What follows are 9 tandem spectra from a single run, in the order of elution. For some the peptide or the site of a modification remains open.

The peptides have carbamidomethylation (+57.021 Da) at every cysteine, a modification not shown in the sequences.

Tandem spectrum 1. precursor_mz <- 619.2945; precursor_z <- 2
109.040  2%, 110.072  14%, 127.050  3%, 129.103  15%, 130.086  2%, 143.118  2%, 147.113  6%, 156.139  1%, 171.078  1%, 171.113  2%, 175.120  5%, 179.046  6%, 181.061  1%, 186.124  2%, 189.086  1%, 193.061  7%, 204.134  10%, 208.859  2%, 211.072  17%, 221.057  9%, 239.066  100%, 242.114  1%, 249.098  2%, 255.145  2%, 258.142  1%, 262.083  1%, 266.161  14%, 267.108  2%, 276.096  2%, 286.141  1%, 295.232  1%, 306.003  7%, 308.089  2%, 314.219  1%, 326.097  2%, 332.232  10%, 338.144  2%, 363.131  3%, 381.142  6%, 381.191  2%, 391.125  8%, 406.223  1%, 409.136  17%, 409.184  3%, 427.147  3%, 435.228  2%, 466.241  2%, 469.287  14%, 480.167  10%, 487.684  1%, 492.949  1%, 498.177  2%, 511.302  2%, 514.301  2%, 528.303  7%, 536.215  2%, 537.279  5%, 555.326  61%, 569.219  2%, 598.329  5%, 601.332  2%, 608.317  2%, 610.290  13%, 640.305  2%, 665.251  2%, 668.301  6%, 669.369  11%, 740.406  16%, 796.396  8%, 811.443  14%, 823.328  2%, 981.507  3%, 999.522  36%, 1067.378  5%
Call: SESTAAAEHKGK with a sodium ion in place of a proton (+21.982 Da) (unlocalised)
Confidence in the match: high
Peak assignments:
y1 +K: 147.113
y2 +G: 204.134
y3 +K: 332.232
y4 +H: 469.287
y5 +E: 598.329
y6 +A: 669.369
y7 +A: 740.406
y8 +A: 811.443
y8++: 406.223
y10 +ST: 999.522
b2 +SE(+21.98): 239.066
b3 +S: 326.097
b4 +T: 427.147
b5 +A: 498.177
b6 +A: 569.219
y1-H2O: 129.103
y1-NH3: 130.086
y2-H2O: 186.124
y3-H2O: 314.219
y10-H2O: 981.507
b2-H2O: 221.057
b3-H2O: 308.089
b4-H2O: 409.136
b5-H2O: 480.167
a2: 211.072
prec-H2O++: 610.290
ST-H2O internal: 171.078
ST internal: 189.086
EH-H2O internal: 249.098
HK internal: 266.161
EH internal: 267.108
AEH internal: 338.144
AAEH internal: 409.184
AEHK internal: 466.241
Imm-H: 110.072

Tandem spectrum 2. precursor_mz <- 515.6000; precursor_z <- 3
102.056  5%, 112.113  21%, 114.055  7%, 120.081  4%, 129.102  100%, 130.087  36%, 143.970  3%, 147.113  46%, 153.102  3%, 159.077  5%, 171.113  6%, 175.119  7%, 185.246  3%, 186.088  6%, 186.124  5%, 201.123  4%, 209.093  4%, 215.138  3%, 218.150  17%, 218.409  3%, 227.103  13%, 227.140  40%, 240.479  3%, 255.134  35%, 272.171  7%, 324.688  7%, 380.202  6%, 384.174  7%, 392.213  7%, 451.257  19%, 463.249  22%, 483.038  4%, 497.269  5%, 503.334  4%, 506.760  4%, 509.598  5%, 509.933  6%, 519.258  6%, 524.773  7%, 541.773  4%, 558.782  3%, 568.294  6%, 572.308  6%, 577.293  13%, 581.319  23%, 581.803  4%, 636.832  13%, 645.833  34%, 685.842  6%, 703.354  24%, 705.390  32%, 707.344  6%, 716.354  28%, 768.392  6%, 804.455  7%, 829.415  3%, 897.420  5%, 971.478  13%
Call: (+26.02)-LDELRDEGKASSAK
Confidence in the match: high
Bond coverage: 10 of 13; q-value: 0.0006; Order taken from the database: R5-D6, G8-K9
Peak assignments:
y1 +K: 147.113
y2 +A: 218.150
y4 +SS: 392.213
y5 +A: 463.249
y7++ +GK: 324.688
y10++ +RDE: 524.773
y11++ +L: 581.319
y12++ +E: 645.833
y13++ +D: 703.354
b2 +(+26.02)-LD: 255.134
b3 +E: 384.174
b4 +L: 497.269
b6 +RD: 768.392
b7 +E: 897.420
b9++ +GK: 541.773
b10++ +A: 577.293
y1-H2O: 129.102
y1-NH3: 130.087
y2-NH3: 201.123
y8-H2O++: 380.202
y11-H2O++: 572.308
y12-H2O++: 636.832
b10-H2O++: 568.294
a1: 112.113
a2: 227.140
prec-H2O+++: 509.598
prec-NH3+++: 509.933
AS internal: 159.077
GK internal: 186.124
Imm-E: 102.056

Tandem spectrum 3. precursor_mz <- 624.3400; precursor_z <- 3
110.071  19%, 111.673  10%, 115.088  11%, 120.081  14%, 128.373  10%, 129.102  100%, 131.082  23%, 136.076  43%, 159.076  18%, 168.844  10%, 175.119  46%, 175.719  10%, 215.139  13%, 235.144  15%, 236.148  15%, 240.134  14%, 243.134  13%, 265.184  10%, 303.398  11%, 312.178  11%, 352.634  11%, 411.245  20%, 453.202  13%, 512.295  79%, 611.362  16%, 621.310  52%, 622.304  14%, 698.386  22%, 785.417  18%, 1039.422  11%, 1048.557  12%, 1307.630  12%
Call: SAIEKLTLNDSSVTVHR picked at isotope +1
Confidence in the match: high
Bond coverage: 8 of 16; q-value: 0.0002; Order taken from the database: S1-A2, I3-D10
Peak assignments:
y1 +R: 175.119
y2 +H: 312.178
y3 +V: 411.245
y4 +T: 512.295
y5 +V: 611.362
y6 +S: 698.386
y7 +S: 785.417
b2 +SA: 159.076
a2: 131.082
Imm-H: 110.071

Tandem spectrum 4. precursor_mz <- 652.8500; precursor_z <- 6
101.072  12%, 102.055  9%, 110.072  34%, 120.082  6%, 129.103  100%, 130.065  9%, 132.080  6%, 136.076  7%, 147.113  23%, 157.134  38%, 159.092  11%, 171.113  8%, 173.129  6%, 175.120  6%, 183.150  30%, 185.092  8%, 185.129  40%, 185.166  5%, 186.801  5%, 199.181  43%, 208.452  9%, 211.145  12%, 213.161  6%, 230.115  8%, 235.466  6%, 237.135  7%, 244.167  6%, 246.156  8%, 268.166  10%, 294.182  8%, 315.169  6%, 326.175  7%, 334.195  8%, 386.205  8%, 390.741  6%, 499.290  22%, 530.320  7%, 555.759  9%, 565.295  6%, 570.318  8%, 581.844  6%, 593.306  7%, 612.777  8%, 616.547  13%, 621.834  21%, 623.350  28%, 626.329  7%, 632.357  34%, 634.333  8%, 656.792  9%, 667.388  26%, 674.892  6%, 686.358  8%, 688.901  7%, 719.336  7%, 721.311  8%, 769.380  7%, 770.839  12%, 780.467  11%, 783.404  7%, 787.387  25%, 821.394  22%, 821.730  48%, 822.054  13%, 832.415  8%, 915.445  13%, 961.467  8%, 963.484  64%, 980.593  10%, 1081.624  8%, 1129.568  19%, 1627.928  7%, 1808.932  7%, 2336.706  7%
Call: LIKDSVQHLQTLTQSGADQHEAWNQTTVIHLQAAK picked at isotope +2
Confidence in the match: low
Lower-ranked matches: LIKDSVQHLQTLTQSGADQHEAWN(+0.98)QTTVIHLQAAK picked at isotope +1 (very low)
Peak assignments (first sequence):
y1 +K: 147.113
y5: 530.320
y6 +H: 667.388
y6++: 334.195
y7 +I: 780.467
y7++: 390.741
y9 +TV: 980.593
y10 +T: 1081.624
b11++: 632.357
b12++ +L: 688.901
y1-H2O: 129.103
b11-H2O++: 623.350
a2: 199.181
SVQ internal: 315.169
Imm-Q: 101.072
Imm-E: 102.055
Imm-H: 110.072
Imm-W: 159.092

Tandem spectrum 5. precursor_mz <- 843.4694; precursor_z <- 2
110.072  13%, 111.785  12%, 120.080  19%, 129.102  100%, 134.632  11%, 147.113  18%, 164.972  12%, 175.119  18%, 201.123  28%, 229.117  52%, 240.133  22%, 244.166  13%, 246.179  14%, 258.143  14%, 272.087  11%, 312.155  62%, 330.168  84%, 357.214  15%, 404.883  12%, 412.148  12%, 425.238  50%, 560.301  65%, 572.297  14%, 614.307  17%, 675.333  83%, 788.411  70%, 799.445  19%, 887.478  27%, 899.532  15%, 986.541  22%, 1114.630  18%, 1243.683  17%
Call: DLTIEKVVIN(+0.98)GQEVK
Confidence in the match: very high
Bond coverage: 11 of 14; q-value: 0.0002; Order taken from the database: D1-L2, G11-E13
Peak assignments:
y1 +K: 147.113
y2 +V: 246.179
y5 +GQE: 560.301
y6 +N(+0.98): 675.333
y7 +I: 788.411
y8 +V: 887.478
y9 +V: 986.541
y10 +K: 1114.630
y11 +E: 1243.683
b2 +DL: 229.117
b3 +T: 330.168
b5 +IE: 572.297
b7 +KV: 799.445
y1-H2O: 129.102
y3-H2O: 357.214
b3-H2O: 312.155
b4-H2O: 425.238
a2: 201.123
EK-H2O internal: 240.133
EK internal: 258.143

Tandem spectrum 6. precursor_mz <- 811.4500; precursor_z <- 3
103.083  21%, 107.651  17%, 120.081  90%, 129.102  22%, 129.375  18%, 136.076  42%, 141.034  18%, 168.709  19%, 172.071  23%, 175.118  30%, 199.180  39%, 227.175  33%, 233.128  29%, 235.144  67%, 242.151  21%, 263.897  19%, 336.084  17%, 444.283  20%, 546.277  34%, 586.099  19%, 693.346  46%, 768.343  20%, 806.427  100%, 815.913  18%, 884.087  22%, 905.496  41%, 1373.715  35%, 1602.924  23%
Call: LLAPFLQQFPNGSLVLFYHAR picked at isotope +1
Confidence in the match: high
Bond coverage: 7 of 20; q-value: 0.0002; Order taken from the database: A3-F9, P10-L14, Y18-A20
Peak assignments:
y1 +R: 175.118
y4 +YHA: 546.277
y5 +F: 693.346
y6 +L: 806.427
y7 +V: 905.496
y12: 1373.715
b2 +LL: 227.175
y14-H2O++: 815.913
a2: 199.180
NG internal: 172.071
LQ internal: 242.151
Imm-F: 120.081
Imm-Y: 136.076

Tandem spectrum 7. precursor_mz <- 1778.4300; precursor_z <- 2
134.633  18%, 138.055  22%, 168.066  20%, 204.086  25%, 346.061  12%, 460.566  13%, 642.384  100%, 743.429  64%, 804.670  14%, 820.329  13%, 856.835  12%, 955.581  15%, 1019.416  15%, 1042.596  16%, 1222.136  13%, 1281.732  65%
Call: ASFANEDGQVSPGSLLLAGAIAGM(+15.99)PAASLVTPADVIK picked at isotope +1
Confidence in the match: very low
Lower-ranked matches: ASFANEDGQVSP(+15.99)GSLLLAGAIAGMPAASLVTPADVIK picked at isotope +1 (very low)
Peak assignments (first sequence):
y6: 642.384
y7 +T: 743.429
y9 +LV: 955.581
y10 +S: 1042.596
y13 +PAA: 1281.732

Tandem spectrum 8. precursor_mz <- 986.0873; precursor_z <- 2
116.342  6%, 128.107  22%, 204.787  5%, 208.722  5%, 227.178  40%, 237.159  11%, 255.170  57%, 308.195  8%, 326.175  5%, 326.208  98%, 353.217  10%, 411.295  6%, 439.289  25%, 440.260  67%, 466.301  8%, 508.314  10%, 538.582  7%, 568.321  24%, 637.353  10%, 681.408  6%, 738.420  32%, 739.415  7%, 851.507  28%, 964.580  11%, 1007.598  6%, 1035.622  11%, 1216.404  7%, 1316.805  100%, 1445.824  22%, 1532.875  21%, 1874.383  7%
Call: (+42.01)-LVALSEPALALLGLGAPPAR
Confidence in the match: high
Bond coverage: 12 of 19; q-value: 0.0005; Order taken from the database: L1-V2, P7-L9, G15-A16, P17-R20
Peak assignments:
y4: 440.260
y6 +GA: 568.321
y7 +L: 681.408
y8 +G: 738.420
y9 +L: 851.507
y10 +L: 964.580
y11 +A: 1035.622
y14 +PAL: 1316.805
y15 +E: 1445.824
y16 +S: 1532.875
b2 +(+42.01)-LV: 255.170
b3 +A: 326.208
b4 +L: 439.289
b2-H2O: 237.159
b3-H2O: 308.195
b5-H2O: 508.314
b6-H2O: 637.353
a1: 128.107
a2: 227.178
a4: 411.295
PALA internal: 353.217
PALAL internal: 466.301

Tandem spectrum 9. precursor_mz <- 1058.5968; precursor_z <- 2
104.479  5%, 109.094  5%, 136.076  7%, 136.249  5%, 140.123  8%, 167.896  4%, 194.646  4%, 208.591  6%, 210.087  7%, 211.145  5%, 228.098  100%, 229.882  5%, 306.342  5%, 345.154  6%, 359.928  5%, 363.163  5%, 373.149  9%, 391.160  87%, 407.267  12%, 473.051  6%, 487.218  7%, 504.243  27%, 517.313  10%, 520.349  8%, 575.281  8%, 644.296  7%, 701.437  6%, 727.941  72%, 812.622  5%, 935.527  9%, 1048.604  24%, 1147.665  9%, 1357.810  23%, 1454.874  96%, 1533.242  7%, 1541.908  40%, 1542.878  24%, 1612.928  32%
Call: (+42.01)-ANYLASPPLVIAYAIAGTIR
Confidence in the match: moderate
Peak assignments:
y5: 517.313
y7 +AI: 701.437
y9 +AY: 935.527
y10 +I: 1048.604
y11 +V: 1147.665
y13 +PL: 1357.810
y14 +P: 1454.874
y14++: 727.941
y15 +S: 1541.908
y16 +A: 1612.928
b2 +(+42.01)-AN: 228.098
b3 +Y: 391.160
b4 +L: 504.243
b5 +A: 575.281
b2-H2O: 210.087
b3-H2O: 373.149
b4-NH3: 487.218
b6-H2O: 644.296
a3: 363.163
PL internal: 211.145
PPLV internal: 407.267
PPLVI internal: 520.349
Imm-Y: 136.076

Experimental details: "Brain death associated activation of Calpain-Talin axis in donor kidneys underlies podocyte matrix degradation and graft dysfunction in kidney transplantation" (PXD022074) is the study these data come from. This one is from Homo sapiens. The sample: run type: fraction series; material: kidney cortex biopsy, pooled; fraction: gel slice 11. The digestion used trypsin. Instrument: Q Exactive HF.